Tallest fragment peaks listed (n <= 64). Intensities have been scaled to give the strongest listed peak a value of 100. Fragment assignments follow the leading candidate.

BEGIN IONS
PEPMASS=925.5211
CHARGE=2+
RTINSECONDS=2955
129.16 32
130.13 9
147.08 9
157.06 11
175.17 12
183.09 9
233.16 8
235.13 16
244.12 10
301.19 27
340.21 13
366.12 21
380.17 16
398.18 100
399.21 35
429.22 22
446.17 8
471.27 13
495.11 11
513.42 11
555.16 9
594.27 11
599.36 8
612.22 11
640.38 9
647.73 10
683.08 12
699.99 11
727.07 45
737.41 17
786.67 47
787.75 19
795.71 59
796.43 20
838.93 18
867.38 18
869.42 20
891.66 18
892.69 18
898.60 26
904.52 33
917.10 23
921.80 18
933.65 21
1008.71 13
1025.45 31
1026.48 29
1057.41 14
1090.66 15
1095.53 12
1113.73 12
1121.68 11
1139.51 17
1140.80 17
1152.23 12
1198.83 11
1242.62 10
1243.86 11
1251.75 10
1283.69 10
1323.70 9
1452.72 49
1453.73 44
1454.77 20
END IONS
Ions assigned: 147.08 is y1 | 244.12 is y2 | 301.19 is y3 | 429.22 is y4 | 599.36 is y6 | 898.60 is y8 | 1113.73 is y10 | 1242.62 is y11 | 1452.72 is y13 | 727.07 is y13^2 | 795.71 is y14^2 | 398.18 is b3 | 495.11 is b4 | 737.41 is b6 | 1251.75 is b10 | 129.16 is y1-H2O | 380.17 is b3-H2O | 233.16 is a2 | 399.21 is b3+i | 1453.73 is y13+i
Peptide call: LFHPLEQSIWAVKGPK, probability 99%
Precursor mass error: +1.4 ppm
Bond coverage: 11 of 15
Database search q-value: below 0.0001
Protein: Oxysterol-binding protein-related protein 8 (Osbpl8, B9EJ86)
Residues: 212-227
Observed mass: 1849.028 Da
Stretches of unproven order: L1-F2, Q7-S8, I9-W10, A11-V12

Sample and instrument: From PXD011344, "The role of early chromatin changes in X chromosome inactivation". Sampled organism(s): Mus musculus. Experimental condition: strain: TX1072 female embryonic stem cell line or derived clone; material: embryonic stem cell nuclear extract; extract: anti-FLAG immunoprecipitation, on-bead digest. The digest was prepared with trypsin. Spectra from Orbitrap Fusion, fragmentation method HCD. Low-resolution MS/MS; allow 0.5 m/z on fragment masses.